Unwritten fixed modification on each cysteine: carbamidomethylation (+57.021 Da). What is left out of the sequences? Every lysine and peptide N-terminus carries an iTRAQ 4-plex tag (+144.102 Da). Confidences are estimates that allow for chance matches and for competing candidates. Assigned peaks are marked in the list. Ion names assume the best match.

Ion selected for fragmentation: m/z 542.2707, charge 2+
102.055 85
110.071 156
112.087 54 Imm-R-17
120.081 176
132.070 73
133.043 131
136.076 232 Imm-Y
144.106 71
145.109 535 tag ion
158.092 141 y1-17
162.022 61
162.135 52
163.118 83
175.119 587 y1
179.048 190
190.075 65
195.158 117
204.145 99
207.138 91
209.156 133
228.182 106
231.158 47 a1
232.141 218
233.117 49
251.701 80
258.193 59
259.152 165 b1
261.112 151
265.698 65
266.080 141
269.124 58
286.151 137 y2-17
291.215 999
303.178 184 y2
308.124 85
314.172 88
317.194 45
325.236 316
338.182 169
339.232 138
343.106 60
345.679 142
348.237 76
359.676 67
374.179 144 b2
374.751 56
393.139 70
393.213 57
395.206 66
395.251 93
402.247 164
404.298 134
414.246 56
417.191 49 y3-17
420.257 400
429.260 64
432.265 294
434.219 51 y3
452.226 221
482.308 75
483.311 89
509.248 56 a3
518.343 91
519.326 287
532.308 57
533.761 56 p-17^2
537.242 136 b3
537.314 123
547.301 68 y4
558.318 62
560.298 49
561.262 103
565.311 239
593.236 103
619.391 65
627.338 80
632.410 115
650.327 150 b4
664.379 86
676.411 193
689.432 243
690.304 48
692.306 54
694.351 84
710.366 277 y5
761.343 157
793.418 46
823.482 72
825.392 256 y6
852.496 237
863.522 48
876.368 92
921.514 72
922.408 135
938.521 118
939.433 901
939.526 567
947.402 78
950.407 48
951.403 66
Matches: {"NDYLMQR": "secure, 99%"}
Elemental formula: C43[13C]3H74N13[15N]O14S
Monoisotopic mass: 1082.5301 Da
Explained intensity: 23%
Protein: Cilia- and flagella-associated protein 53 (Cfap53, Q9D439)
Precursor neutral mass: 1082.527 Da
Peptide ends: one end was not made by the enzyme
Order taken from the database: none

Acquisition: The sample material stems from Mus musculus. Conditions of this sample: material: sperm; itraq mix: Cmtm4 knockout and wild type. The proteins underwent trypsin digestion. Run on Q Exactive.